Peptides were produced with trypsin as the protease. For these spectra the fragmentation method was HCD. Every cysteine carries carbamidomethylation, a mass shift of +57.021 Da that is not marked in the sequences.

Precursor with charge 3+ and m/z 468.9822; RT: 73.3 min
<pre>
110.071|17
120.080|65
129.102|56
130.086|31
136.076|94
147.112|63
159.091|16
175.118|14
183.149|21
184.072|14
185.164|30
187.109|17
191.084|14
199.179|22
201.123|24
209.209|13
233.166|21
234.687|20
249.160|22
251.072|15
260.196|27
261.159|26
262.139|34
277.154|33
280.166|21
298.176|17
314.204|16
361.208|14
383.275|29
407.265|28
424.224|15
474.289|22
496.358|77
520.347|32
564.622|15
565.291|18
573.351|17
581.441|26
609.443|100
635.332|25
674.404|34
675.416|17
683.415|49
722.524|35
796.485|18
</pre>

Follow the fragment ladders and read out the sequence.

With a charge of 3+, the precursor at m/z 468.9822 amounts to 1403.925 Da as a neutral molecule.

Beginning at water plus a proton (19.018), read the y ions from the C-terminus:
y1 147.112: +128.094 = K
y2 260.196: +113.084 = L/I
y3 407.265: +147.069 = F
y4 520.347: +113.082 = L/I
y5 683.415: +163.068 = Y
y6 796.485: +113.070 = L/I
Remainder from the last y ion to MH+: 608.45 = a gap of unknown composition

b ladder (N-terminus first), start = proton (1.007):
b? 383.275: +382.268 = a gap of unknown composition
b? 496.358: +113.083 = L/I
b? 609.443: +113.085 = L/I
b? 722.524: +113.081 = L/I

Sequence with mass gaps: {382.268}LLLYLFLK. Each L may be isoleucine.

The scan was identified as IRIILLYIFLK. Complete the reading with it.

382.268 Da is IRI, whose residues add up to 382.269.
Calculated mass 1403.927 Da; observed 1403.925 Da.

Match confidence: confident, 99%
Peaks accounted for:
mz,ion
120.080,imm F
129.102,y1-H2O
130.086,y1-NH3
136.076,imm Y
147.112,y1
233.166,int IF-CO
249.160,int LY-CO
260.196,y2
261.159,int IF
277.154,int LY
383.275,b3
407.265,y3
424.224,int YIF
496.358,b4
520.347,y4
609.443,b5
683.415,y5
722.524,b6
796.485,y6